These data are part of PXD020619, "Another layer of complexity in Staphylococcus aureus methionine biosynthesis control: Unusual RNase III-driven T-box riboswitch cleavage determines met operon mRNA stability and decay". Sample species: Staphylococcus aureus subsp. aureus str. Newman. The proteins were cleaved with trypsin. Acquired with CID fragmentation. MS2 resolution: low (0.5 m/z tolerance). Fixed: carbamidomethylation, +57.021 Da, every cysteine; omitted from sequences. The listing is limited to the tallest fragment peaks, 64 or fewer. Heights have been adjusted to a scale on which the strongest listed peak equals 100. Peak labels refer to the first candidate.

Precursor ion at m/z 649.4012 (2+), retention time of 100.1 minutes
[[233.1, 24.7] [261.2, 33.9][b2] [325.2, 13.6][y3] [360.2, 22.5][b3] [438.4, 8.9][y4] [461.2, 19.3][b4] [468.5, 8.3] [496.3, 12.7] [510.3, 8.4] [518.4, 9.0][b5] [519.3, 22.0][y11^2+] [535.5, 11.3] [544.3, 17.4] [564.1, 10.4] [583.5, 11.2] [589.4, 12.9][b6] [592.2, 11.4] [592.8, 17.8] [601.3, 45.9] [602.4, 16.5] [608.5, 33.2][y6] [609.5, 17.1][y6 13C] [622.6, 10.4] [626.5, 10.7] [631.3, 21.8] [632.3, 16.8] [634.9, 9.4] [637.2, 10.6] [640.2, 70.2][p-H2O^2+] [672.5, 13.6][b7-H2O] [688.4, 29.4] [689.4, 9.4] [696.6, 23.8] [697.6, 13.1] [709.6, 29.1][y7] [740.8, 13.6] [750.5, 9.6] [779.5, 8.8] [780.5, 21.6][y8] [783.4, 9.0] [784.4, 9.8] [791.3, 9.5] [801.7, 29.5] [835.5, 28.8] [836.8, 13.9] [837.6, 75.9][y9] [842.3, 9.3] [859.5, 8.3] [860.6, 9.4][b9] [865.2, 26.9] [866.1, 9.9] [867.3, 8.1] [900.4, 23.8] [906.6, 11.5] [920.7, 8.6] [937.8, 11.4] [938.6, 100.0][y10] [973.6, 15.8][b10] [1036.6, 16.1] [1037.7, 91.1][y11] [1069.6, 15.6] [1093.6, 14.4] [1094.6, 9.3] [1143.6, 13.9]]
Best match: IFVTGATGLIGIK(+8.01)
Match probability: 0.99
Modifications: a heavy SILAC label on K13
Precursor mass error: -1.4 ppm
Cleavages seen: 8 of 12
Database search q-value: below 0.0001
From protein: NAD dependent epimerase/dehydratase family protein (NWMN_2341, A0A0H3KIN8)
Precursor neutral mass: 1296.788 Da